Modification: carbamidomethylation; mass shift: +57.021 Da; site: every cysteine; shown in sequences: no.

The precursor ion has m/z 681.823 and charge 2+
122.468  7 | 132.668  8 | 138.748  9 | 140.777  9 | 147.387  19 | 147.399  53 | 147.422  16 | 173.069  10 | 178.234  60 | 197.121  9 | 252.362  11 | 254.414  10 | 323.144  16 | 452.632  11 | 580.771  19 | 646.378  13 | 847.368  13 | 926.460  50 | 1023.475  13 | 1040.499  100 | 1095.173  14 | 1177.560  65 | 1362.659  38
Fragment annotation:
926.460  y8
1040.499  y9
1177.560  y10
323.144  b3
1023.475  y9-NH3
580.771  y10-NH3++
Proposed sequence: NAHNGTIEYTSR
Reliability: 0.90
Runners-up: none in contention
Modified residues: none; Chemical formula: C56H87N19O21; Theoretical neutral mass: 1361.6324 Da; Matched intensity: 46%; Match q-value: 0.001; Order not shown by the fragments: N1-A2, G5-R12

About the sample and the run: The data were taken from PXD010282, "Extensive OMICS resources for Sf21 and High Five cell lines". Species listed for the study: Spodoptera frugiperda and Trichoplusia ni. Sample conditions: strain: High Five; material: cells; extract: tryptic peptides, high pH reversed-phase prefractionated; method: MaxQuant Andromeda peak list, HCD FTMS. Digestion enzyme: trypsin. Processing: isotope clusters collapsed and converted to charge 1; other peaks left as measured.